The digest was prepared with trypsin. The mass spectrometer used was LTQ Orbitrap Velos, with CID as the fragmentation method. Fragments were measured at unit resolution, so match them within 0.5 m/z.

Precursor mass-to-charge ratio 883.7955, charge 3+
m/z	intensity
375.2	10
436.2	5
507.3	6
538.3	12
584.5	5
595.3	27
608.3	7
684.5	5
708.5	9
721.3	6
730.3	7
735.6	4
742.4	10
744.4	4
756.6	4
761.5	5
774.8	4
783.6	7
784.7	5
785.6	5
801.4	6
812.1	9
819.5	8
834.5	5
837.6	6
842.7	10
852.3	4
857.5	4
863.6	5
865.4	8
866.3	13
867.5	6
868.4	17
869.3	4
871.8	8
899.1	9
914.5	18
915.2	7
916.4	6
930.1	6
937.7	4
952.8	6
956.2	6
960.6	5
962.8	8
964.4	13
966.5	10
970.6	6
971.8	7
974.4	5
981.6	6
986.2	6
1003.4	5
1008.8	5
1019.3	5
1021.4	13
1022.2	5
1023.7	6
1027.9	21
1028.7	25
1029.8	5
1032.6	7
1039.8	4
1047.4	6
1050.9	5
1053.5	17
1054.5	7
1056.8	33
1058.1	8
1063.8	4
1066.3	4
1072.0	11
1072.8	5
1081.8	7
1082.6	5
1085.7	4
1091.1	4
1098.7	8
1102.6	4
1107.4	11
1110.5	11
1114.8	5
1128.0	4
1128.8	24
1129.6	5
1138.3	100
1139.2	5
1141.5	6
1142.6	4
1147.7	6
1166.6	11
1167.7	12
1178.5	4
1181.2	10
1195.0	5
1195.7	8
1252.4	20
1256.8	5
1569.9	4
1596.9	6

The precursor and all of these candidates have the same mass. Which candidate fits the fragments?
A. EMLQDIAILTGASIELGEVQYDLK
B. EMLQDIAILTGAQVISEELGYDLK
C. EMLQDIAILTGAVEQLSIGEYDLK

B: EMLQDIAILTGAQVISEELGYDLK. Ion types: b and y; matched: 14 for A, 21 for B and 15 for C.

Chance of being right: 99%
Fragment matches: {"1138.3": "b21++", "1056.8": "b20++", "595.3": "y5+", "1128.8": "b10+", "1252.4": "b23++", "914.5": "b8+", "1053.5": "y9+", "868.4": "y16++", "1167.7": "b11-H2O+", "538.3": "y4+", "1110.5": "b10-H2O+", "1166.6": "y10+", "966.5": "y8+", "375.2": "y3+", "842.7": "b16++", "742.4": "b14++", "812.1": "y15++", "708.5": "y6+", "1054.5": "y9+ isotope", "730.3": "b6+", "837.6": "y7+", "801.4": "b7+", "1596.9": "b15+", "761.5": "y14++", "960.6": "y18++", "1129.6": "b10+ isotope", "1256.8": "b12+"}